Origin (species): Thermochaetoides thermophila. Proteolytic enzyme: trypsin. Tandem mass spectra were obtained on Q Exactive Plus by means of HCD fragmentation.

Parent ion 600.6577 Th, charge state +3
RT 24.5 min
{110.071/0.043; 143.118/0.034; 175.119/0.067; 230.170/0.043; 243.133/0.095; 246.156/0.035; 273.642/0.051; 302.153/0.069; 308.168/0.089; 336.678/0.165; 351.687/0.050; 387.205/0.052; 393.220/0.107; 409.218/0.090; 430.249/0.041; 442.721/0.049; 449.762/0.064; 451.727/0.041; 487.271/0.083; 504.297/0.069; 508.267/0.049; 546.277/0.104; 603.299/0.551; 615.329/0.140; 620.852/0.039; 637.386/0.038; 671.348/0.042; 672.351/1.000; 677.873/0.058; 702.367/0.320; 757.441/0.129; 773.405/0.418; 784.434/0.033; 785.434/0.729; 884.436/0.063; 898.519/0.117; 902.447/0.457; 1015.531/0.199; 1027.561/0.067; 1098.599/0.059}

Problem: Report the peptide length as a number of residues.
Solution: It has 15 residues.

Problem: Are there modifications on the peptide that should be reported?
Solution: Yes, the peptide has a TMT 6/10/11-plex tag on the N-terminus.

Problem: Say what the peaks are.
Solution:
mz,ion
110.071,imm(H)
175.119,y1
230.170,intact tag
243.133,internal LE
246.156,y2
273.642,y4^2+
302.153,y5^2+
351.687,y6^2+
387.205,y7^2+
409.218,y3
430.249,b2
442.721,y8-H2O^2+
451.727,y8^2+
487.271,b3
508.267,y9^2+
546.277,y4
603.299,y5
615.329,b4
672.351,b5
702.367,y6
757.441,a6
773.405,y7
785.434,b6
884.436,y8-H2O
898.519,b7
902.447,y8
1015.531,y9
1027.561,b8
1098.599,b9

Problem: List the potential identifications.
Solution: (tmt)-EAGQGLLEAVGHYAR
Certainty: very strong, 99%

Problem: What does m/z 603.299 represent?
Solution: m/z 603.299: y5, the last 5 residues (GHYAR), charge 1+.

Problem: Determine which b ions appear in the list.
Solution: b2, b3, b4, b5, b6, b7, b8 and b9.

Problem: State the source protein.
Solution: Peptidase C14 caspase domain-containing protein (CTHT_0074520, G0SI51, Chaetomium thermophilum), residues 285 to 299.

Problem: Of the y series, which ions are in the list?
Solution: y1, y2, y3, y4, y5, y6, y7, y8 and y9.